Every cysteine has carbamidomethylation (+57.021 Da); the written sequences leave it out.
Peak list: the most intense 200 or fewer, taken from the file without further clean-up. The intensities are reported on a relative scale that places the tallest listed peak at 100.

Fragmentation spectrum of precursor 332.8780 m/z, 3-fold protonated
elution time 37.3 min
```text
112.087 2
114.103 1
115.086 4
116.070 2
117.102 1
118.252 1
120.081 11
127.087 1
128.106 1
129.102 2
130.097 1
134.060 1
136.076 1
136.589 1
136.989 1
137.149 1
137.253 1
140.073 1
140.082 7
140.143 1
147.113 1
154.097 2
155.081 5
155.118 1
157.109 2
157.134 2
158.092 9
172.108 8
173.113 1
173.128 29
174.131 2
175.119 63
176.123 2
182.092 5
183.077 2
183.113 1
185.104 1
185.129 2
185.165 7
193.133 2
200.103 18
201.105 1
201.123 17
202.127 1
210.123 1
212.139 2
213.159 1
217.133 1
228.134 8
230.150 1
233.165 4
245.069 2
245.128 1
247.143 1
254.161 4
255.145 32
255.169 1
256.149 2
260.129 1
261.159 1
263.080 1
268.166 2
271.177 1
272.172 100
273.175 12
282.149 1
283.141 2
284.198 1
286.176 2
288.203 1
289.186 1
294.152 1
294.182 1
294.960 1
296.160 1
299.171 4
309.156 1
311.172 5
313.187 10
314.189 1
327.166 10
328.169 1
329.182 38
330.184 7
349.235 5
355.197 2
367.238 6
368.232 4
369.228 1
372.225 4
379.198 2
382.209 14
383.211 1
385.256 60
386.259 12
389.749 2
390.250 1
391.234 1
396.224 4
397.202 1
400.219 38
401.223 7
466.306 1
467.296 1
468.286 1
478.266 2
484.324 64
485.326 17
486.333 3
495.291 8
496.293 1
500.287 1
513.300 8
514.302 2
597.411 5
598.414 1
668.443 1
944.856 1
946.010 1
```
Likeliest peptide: TVQALVLPR [0.99]
Modified residues: none
Monoisotopic mass: 995.6128 Da
Organism: Homo sapiens
Residues the ladder does not order: T1-V2
Fragment annotation: 175.119 = y1 +R, 272.172 = y2 +P, 136.589 = y2(2+), 385.256 = y3 +L, 193.133 = y3(2+), 484.324 = y4 +V, 597.411 = y5 +L, 668.443 = y6 +A, 201.123 = b2 +TV, 329.182 = b3 +Q, 400.219 = b4 +A, 513.300 = b5 +L, 157.109 = y1-H2O, 158.092 = y1-NH3, 254.161 = y2-H2O, 255.145 = y2-NH3, 368.232 = y3-NH3, 467.296 = y4-NH3, 183.113 = b2-H2O, 311.172 = b3-H2O, 382.209 = b4-H2O, 495.291 = b5-H2O, 173.128 = a2, 372.225 = a4, 157.134 = internal-AL-CO, 172.108 = internal-QA-CO, 185.129 = internal-AL, 185.165 = internal-LV-CO, 200.103 = internal-QA, 213.159 = internal-LV, 228.134 = internal-VQ, 284.198 = internal-ALV, 299.171 = internal-VQA, 313.187 = internal-QAL, 112.087 = imm R-NH3, 173.113 = internal-QA-CO iso1, 174.131 = a2 iso1, 176.123 = y1 iso1, 201.105 = internal-QA iso1, 202.127 = b2 iso1, 256.149 = y2-NH3 iso1, 273.175 = y2 iso1, 314.189 = internal-QAL iso1, 330.184 = b3 iso1, 383.211 = b4-H2O iso1, 386.259 = y3 iso1, 401.223 = b4 iso1, 485.326 = y4 iso1, 486.333 = y4 iso2, 496.293 = b5-H2O iso1, 514.302 = b5 iso1, 598.414 = y5 iso1

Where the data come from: The sample derives from Homo sapiens. For digestion, trypsin was used. Fragmentation mode: HCD.